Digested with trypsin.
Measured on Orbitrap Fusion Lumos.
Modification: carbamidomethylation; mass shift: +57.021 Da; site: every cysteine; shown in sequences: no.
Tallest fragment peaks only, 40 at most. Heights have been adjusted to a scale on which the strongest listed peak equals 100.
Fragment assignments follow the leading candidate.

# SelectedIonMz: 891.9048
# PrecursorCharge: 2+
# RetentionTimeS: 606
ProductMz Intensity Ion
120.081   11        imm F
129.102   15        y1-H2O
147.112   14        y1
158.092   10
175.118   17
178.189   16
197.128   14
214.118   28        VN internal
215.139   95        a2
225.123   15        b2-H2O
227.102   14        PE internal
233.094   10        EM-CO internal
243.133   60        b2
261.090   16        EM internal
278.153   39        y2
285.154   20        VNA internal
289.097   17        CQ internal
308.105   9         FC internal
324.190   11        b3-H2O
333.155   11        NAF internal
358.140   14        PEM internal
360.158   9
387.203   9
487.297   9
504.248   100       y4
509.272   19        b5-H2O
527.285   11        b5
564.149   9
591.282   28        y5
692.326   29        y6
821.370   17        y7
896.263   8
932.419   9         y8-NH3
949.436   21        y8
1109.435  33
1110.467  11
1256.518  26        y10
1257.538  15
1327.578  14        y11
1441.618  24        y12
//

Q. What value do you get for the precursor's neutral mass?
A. That works out to 1781.795 Da: (m/z − 1.00728) × 2.

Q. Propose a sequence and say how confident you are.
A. EIVNAFCQETSPEMK
Assignment confidence: firm

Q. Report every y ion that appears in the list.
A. y1, y2, y4, y5, y6, y7, y8, y10, y11 and y12.

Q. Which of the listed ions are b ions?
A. b2 and b5.